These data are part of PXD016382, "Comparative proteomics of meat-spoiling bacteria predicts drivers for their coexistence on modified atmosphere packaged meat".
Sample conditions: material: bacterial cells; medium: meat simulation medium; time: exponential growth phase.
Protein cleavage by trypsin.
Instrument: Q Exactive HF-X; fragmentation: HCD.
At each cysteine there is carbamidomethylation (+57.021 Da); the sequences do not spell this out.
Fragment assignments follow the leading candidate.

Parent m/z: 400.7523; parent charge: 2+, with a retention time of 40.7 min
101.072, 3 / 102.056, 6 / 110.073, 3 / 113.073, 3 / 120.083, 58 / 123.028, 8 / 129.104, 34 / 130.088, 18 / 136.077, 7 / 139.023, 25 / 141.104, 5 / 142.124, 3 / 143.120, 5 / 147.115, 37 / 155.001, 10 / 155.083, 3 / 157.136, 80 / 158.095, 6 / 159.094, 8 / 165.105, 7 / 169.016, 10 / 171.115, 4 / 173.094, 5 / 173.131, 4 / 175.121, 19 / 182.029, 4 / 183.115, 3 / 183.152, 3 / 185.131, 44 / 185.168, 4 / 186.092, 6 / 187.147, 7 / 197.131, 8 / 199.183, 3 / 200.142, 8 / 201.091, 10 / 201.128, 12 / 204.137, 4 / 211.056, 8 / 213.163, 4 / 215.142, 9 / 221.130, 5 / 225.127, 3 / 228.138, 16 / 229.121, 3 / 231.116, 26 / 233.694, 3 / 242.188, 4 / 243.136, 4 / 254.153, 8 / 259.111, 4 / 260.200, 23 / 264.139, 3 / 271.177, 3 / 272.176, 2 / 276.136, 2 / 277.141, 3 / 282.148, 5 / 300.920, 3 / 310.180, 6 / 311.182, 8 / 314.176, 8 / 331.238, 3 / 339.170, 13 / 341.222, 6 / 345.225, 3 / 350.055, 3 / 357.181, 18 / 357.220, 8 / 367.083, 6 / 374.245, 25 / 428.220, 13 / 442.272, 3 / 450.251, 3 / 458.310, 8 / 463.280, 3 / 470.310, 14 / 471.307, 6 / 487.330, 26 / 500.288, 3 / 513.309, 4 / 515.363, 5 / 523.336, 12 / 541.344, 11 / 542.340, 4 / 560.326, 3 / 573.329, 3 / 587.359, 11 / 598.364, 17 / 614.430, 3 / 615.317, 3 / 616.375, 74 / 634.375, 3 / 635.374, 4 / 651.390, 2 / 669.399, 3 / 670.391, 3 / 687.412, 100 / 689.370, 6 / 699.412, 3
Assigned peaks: 147.12 = y1, 260.20 = y2, 374.25 = y3, 487.33 = y4, 616.38 = y5, 687.41 = y6, 185.13 = b2, 314.18 = b3, 129.10 = y1-H2O, 130.09 = y1-NH3, 242.19 = y2-H2O, 357.22 = y3-NH3, 598.36 = y5-H2O, 669.40 = y6-H2O, 670.39 = y6-NH3, 157.14 = a2, 173.09 = AE-CO internal, 200.14 = IN-CO internal, 201.09 = AE internal, 215.14 = EI-CO internal, 225.13 = EI-H2O internal, 228.14 = IN internal, 243.14 = EI internal, 339.17 = EIN-H2O internal, 341.22 = INL internal, 357.18 = EIN internal, 428.22 = AEIN internal, 102.06 = imm(E)
Potential peptides:
1. LAEINLK	highly likely, 95%
Chemical formula: C36H65N9O11
Calculated monoisotopic mass: 799.4804 Da
Precursor mass error: +12.1 ppm
Intensity explained: 56%
Bond coverage: 6 of 6
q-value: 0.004